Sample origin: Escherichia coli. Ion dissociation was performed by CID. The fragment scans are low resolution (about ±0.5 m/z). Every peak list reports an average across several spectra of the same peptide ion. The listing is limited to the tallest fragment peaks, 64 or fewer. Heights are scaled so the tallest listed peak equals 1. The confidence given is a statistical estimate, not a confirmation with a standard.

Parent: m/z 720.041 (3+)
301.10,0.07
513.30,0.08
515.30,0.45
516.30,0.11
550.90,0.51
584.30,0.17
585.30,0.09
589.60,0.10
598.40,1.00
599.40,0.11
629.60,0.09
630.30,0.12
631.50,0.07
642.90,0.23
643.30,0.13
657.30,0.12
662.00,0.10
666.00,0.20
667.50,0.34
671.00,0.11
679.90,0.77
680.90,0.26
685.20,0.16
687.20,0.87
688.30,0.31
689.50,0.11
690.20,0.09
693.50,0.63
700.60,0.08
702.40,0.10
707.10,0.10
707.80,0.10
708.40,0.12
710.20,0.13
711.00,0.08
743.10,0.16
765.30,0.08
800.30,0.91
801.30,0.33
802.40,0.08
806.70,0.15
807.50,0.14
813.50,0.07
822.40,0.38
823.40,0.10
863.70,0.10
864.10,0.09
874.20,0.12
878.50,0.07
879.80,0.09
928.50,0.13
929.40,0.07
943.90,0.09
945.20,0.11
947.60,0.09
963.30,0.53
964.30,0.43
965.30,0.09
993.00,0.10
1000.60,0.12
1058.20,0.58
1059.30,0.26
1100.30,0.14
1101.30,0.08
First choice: SANC[+57.0215]LKAEAIHYIGDLVQR
Probability correct: 0.99
Mods: carbamidomethylation on C4; Calculated mass: 2157.1001 Da; Explained intensity: 65%; Bond coverage: 14 of 18; Protein: DNA-directed RNA polymerase subunit alpha (rpoA, P0A7Z4); Protein's organism: Escherichia coli; Order not fixed by the main ion series: S1-A2, N3-C4, L16-V17, Q18-R19
Fragment matches:
515.30 y4
516.30 y4 iso1
550.90 y9++
598.40 b11++
630.30 y5
642.90 y11++
667.50 y17+++
679.90 b12++
687.20 y6
688.30 y6 iso1
707.10 y12++
743.10 y13++
800.30 y7
801.30 y7 iso1
806.70 y14++
813.50 b15-H2O++
822.40 b15++
863.70 y15++
874.20 b8
928.50 b17++
945.20 b9
963.30 y8
1000.60 y17++
1058.20 b10
1059.30 b10 iso1
1100.30 y9
1101.30 y9 iso1